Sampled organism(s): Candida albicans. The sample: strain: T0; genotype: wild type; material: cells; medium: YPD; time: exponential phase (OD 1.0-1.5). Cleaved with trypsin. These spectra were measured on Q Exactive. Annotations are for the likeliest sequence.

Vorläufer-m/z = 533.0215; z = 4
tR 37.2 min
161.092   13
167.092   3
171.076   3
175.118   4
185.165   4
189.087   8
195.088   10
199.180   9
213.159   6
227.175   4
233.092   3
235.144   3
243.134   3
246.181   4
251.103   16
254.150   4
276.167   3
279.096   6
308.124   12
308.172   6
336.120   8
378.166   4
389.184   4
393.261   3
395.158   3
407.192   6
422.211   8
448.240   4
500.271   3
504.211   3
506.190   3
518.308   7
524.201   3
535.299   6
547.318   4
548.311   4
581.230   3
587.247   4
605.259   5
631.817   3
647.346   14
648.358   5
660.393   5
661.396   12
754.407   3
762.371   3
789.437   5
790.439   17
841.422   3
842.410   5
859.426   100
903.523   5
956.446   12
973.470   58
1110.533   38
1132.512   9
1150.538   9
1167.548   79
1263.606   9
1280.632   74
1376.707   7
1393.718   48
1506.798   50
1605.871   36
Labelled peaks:
m/z 175.118: y1 +R
m/z 276.167: y2 +T
m/z 518.308: y4 +NK
m/z 647.346: y5 +E
m/z 762.371: y6 +D
m/z 859.426: y7 +P
m/z 973.470: y8 +N
m/z 1110.533: y9 +H
m/z 1167.548: y10 +G
m/z 1280.632: y11 +I
m/z 1393.718: y12 +I
m/z 1506.798: y13 +I
m/z 1605.871: y14 +V
m/z 189.087: b2 +TS
m/z 524.201: b5 +GN[Deamidated]Y
m/z 841.422: y7-H2O
m/z 956.446: y8-NH3
m/z 1263.606: y11-NH3
m/z 631.817: y11-H2O++
m/z 171.076: b2-H2O
m/z 506.190: b5-H2O
m/z 605.259: b6-H2O
m/z 161.092: a2
m/z 167.092: int GH-CO
m/z 185.165: int VI-CO
m/z 195.088: int GH
m/z 199.180: int II-CO
m/z 213.159: int VI
m/z 227.175: int II
m/z 251.103: int N[Deamidated]Y-CO
m/z 279.096: int N[Deamidated]Y
m/z 308.172: int IGH
m/z 336.120: int GN[Deamidated]Y
m/z 378.166: int N[Deamidated]YV
m/z 422.211: int IGHN
Interpretation: TSGN[Deamidated]YVIIIGHNPDENKTR (95%)
Mods: deamidation on N4
Chemical formula: C91H145N27O32
Precursor mass error: +0.9 ppm
Matched intensity: 81%
Cleavages seen: 14 of 18
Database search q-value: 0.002
Source protein: Large ribosomal subunit protein uL2 (RPL2, A0A1D8PF08)
Precursor neutral mass: 2128.057 Da